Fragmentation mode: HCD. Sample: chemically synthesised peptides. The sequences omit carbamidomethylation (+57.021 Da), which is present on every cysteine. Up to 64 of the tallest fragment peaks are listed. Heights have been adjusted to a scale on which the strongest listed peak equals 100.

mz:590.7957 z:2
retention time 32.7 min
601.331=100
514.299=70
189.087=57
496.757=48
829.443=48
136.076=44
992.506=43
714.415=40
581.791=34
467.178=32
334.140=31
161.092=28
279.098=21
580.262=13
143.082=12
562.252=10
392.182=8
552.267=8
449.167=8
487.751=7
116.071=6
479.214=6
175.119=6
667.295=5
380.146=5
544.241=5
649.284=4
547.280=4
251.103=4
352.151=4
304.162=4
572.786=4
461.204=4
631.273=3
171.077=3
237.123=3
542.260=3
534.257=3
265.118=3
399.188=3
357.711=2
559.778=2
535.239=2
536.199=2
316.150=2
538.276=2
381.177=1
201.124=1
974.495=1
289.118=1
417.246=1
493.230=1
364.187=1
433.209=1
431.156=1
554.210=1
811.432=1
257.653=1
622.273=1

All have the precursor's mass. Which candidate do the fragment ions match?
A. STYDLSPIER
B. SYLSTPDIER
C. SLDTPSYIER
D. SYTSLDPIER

A, namely STYDLSPIER.

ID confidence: 0.99
Peak identities: 175.119 is y1, 304.162 is y2, 417.246 is y3, 514.299 is y4, 601.331 is y5, 714.415 is y6, 357.711 is y6++, 829.443 is y7, 992.506 is y8, 496.757 is y8++, 547.280 is y9++, 189.087 is b2, 352.151 is b3, 467.178 is b4, 580.262 is b5, 667.295 is b6, 811.432 is y7-H2O, 974.495 is y8-H2O, 487.751 is y8-H2O++, 538.276 is y9-H2O++, 171.077 is b2-H2O, 334.140 is b3-H2O, 449.167 is b4-H2O, 562.252 is b5-H2O, 649.284 is b6-H2O, 161.092 is a2, 552.267 is a5, 581.791 is p-H2O++, 201.124 is internal LS, 237.123 is internal TY-CO, 251.103 is internal YD-CO, 265.118 is internal TY, 279.098 is internal YD, 316.150 is internal DLS, 380.146 is internal TYD, 392.182 is internal YDL, 479.214 is internal YDLS, 493.230 is internal TYDL, 136.076 is immonium Y